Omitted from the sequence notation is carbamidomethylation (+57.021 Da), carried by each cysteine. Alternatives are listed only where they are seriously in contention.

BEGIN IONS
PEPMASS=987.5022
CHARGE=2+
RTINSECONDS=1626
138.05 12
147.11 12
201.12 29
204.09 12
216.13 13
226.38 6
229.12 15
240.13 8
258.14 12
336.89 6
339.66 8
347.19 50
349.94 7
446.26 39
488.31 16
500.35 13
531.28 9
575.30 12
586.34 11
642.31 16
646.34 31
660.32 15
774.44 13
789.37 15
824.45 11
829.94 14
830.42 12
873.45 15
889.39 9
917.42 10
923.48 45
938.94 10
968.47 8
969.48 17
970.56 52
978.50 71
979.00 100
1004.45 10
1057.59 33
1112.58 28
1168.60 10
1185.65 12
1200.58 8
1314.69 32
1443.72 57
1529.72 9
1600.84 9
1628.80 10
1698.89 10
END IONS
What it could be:
1. EVSSKEEQSPVKAEVAEK: 0.99
Modified residues: none
Chemical formula: C83H140N22O33
Monoisotopic mass: 1972.9953 Da
Precursor mass error: -2.8 ppm
Organism: Mus musculus
Observed mass: 1972.990 Da
Stretches of unproven order: E1-V2, S4-K5, P10-V11, A16-E17
Annotated peaks: {"y1": 147.11, "a2": 201.12, "internal SK": 216.13, "b2": 229.12, "y2-H2O": 258.14, "y3": 347.19, "y4": 446.26, "b5": 531.28, "y5": 575.30, "b6-H2O": 642.31, "y6": 646.34, "b6": 660.32, "y7": 774.44, "b7": 789.37, "y15²⁺": 829.94, "y16²⁺": 873.45, "b8": 917.42, "y9": 970.56, "precursor-H2O²⁺": 978.50, "precursor-NH3²⁺": 979.00, "b9": 1004.45, "y10": 1057.59, "y11": 1185.65, "b11": 1200.58, "y12": 1314.69, "y13": 1443.72}

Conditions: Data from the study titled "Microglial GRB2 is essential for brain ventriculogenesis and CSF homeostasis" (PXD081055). Sample source (organism): Mus musculus. Proteolytic enzyme: trypsin. Instrument = Q Exactive Plus; fragmentation = HCD.